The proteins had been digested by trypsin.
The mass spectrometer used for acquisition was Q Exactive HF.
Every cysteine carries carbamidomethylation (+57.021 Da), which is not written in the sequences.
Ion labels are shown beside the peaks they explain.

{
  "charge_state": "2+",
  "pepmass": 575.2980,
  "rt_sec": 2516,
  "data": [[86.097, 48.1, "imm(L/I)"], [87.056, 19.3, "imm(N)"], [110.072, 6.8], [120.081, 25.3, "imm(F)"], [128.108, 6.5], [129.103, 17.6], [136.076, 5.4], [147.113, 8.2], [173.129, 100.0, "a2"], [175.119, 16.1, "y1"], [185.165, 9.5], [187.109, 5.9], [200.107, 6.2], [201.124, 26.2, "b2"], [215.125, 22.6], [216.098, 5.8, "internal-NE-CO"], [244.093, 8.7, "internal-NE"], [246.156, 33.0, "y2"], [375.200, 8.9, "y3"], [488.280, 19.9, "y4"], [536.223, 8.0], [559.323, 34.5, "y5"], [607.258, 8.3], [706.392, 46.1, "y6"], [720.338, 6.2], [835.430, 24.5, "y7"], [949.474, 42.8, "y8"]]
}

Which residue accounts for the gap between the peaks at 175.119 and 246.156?
It works out to 71.037, which fits alanine (A) (residue mass 71.037).

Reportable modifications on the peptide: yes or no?
No modifications to list.

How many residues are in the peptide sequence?
Number of residues: 10.

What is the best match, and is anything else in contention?
SLNEFALEAR (99%)

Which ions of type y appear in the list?
y1, y2, y3, y4, y5, y6, y7 and y8.

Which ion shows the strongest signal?
You are looking at a2 at m/z 173.129, which corresponds to the first 2 residues (SL), charge 1+, minus CO.

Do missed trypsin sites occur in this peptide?
Missed sites: 0.

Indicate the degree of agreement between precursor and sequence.
The error is -1.0 ppm relative to the theoretical m/z of 575.2986.